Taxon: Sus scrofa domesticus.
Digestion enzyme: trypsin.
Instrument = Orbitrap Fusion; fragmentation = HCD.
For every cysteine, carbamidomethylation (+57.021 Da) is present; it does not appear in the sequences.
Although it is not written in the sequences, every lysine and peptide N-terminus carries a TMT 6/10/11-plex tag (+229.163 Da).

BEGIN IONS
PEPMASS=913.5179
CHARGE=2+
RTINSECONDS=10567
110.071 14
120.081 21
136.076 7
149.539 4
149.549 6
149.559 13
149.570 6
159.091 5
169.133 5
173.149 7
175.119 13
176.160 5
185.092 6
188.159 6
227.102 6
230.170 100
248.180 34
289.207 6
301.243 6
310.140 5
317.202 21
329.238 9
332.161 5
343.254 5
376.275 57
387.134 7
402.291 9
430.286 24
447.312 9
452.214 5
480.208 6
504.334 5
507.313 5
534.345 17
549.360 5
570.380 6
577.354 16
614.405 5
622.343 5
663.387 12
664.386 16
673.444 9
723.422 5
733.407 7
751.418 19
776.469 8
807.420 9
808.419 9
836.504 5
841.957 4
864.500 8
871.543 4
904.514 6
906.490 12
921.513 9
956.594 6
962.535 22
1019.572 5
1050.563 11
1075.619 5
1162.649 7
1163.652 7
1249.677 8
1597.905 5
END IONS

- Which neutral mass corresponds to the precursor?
  1825.021 Da, found by subtracting 1.00728 from the m/z and multiplying the difference by 2.

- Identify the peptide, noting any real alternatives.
  SLFSSIGEIESAK - secure, 99%

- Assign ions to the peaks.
  230.170 -> whole tag; 376.275 -> y1; 430.286 -> b2; 962.535 -> y7; 120.081 -> imm F; 317.202 -> b1; 751.418 -> b5; 534.345 -> y3; 664.386 -> b4; 577.354 -> b3; 663.387 -> y4; 1050.563 -> b8; 447.312 -> y2; 402.291 -> a2; 864.500 -> b6; 1249.677 -> y10; 776.469 -> y5; 1163.652 -> b9; 733.407 -> b5-H2O; 1162.649 -> y9; 289.207 -> a1; 904.514 -> parent-H2O^2; 549.360 -> a3; 1075.619 -> y8; 836.504 -> a6; 723.422 -> a5
Apparently also in the isolation window: TNFSQVLWMDK (2+, m/z 914.00): 622.343 -> y3; 807.420 -> b5; 808.419 -> y4; 906.490 -> b6; 1019.572 -> b7